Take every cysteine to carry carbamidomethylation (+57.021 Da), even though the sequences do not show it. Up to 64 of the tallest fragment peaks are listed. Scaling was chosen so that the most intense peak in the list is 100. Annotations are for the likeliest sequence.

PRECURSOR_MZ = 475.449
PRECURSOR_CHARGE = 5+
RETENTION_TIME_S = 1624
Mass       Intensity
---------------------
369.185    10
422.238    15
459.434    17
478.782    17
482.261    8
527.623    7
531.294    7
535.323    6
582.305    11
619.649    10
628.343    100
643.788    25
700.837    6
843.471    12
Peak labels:
531.294,y(4)+
628.343,y(5)+ +P
843.471,y(7)+ +SK
422.238,y(7)++
478.782,y(8)++ +L
535.323,y(9)++ +L
582.305,y(14)+++
482.261,b(4)-H2O+
643.788,b(10)-H2O++
Matches:
1. EKEIEM(+15.99)QREDLLSKPENIR (0.90)
Modified residues: oxidation on M6
Formula: C99H169N29O36S
Intensity explained: 80%
Precursor neutral mass: 2372.209 Da
Stretches of unproven order: E1-E5, M6-D10, S13-K14, E16-R19

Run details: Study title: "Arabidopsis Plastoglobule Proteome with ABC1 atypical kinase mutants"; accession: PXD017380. Species sampled: Arabidopsis thaliana. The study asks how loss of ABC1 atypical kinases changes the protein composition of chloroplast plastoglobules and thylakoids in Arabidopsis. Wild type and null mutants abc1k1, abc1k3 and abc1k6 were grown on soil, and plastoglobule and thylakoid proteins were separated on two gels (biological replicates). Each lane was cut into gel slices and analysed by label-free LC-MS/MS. Conditions of this sample: strain: Col-0; time: 2.5 weeks growth; medium: soil, 16 hour photoperiod. Digest: trypsin. Spectrometer: Q Exactive.